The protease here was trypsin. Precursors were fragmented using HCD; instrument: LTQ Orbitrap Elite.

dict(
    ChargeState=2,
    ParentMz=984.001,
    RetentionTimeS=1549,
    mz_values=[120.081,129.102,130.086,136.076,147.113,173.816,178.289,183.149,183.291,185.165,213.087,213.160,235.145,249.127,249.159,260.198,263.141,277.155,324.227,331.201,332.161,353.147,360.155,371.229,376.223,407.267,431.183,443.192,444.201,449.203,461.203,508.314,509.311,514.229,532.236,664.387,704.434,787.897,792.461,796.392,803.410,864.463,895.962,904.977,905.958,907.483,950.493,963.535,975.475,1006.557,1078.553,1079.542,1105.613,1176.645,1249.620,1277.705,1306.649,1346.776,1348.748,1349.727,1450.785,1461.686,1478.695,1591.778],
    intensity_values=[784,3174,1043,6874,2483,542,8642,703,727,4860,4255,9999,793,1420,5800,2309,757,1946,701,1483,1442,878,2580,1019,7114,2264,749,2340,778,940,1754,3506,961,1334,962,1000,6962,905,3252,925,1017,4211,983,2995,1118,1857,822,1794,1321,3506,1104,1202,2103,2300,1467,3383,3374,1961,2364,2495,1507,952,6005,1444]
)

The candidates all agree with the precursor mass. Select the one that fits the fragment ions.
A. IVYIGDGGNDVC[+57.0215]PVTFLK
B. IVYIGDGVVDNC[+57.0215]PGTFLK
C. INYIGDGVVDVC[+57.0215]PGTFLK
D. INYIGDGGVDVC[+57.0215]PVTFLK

The peptide is IVYIGDGGNDVC[+57.0215]PVTFLK (A).

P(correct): 99%
Identified fragments: {"120.081": "immonium F", "129.102": "y1-H2O", "130.086": "y1-NH3", "136.076": "immonium Y", "147.113": "y1", "185.165": "a2", "213.160": "b2", "235.145": "int VY-CO", "249.159": "int YI-CO", "260.198": "y2", "263.141": "int VY", "277.155": "int YI", "376.223": "b3", "407.267": "y3", "449.203": "int YIGD", "508.314": "y4", "704.434": "y6", "796.392": "y15^2+", "864.463": "y7", "963.535": "y8", "975.475": "parent-NH3^2+", "1078.553": "y9", "1249.620": "y11", "1306.649": "y12", "1461.686": "y14-NH3", "1478.695": "y14", "1591.778": "y15"}